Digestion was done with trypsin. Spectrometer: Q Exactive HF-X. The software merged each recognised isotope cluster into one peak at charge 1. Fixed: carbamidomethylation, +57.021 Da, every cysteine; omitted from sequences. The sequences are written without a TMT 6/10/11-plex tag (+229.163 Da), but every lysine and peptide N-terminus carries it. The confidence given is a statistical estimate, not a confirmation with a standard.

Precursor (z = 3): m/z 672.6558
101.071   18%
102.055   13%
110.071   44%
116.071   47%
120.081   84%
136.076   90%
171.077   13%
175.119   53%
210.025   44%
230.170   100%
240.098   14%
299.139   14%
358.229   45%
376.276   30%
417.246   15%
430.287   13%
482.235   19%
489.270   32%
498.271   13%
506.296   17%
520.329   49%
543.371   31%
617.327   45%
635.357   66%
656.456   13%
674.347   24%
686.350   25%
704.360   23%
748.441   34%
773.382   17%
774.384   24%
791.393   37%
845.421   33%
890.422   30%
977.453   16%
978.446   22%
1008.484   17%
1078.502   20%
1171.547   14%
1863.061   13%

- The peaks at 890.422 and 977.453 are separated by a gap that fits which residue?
  It works out to 87.031, which fits serine (S) (residue mass 87.032).

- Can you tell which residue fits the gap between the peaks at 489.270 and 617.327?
  They sit 128.057 apart, and that matches glutamine (Q) (residue mass 128.059).

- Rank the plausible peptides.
  * QMQSSFTSSEQELER (99%)

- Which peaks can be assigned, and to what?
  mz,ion
175.12,y1
417.25,y3
674.35,y5
890.42,y7
977.45,y8
1078.50,y9
358.23,b1
489.27,b2
617.33,b3
704.36,b4
791.39,b5
686.35,b4-H2O
773.38,b5-H2O
1008.48,parent++
101.07,Q immonium
102.06,E immonium
120.08,F immonium
230.17,tag ion

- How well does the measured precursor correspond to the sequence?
  The m/z calculates to 672.6562, so the error is -0.6 ppm.